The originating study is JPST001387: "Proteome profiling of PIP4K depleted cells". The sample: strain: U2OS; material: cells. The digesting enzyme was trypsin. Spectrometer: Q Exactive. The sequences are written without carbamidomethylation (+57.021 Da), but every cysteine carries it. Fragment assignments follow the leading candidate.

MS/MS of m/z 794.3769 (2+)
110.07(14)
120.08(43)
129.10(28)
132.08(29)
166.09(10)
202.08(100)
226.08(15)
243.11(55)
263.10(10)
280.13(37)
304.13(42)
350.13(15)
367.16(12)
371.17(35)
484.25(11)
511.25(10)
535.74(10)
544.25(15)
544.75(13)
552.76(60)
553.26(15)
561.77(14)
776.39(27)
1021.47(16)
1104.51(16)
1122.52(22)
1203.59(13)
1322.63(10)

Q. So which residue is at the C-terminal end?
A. Phenylalanine [F].

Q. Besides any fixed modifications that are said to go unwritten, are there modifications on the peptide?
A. The answer is no.

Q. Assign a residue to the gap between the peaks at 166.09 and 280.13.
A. A residue mass of 114.04, that of asparagine (N), matches the observed gap of 114.04.

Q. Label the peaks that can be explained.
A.
m/z 166.09: y1 +F
m/z 280.13: y2 +N
m/z 367.16: y3 +S
m/z 1104.51: y10
m/z 552.76: y10²⁺
m/z 243.11: b2 +NQ
m/z 371.17: b3 +Q
m/z 484.25: b4 +I
m/z 1021.47: b9
m/z 511.25: b9²⁺
m/z 1122.52: b10 +T
m/z 561.77: b10²⁺
m/z 263.10: y2-NH3
m/z 350.13: y3-NH3
m/z 544.25: y10-NH3²⁺
m/z 226.08: b2-NH3
m/z 553.26: b10-NH3²⁺
m/z 1203.59: b11-H2O
m/z 202.08: internal SN
m/z 110.07: imm H
m/z 120.08: imm F

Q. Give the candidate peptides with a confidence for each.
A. NQQITHANNTVSNF (confidence 0.99)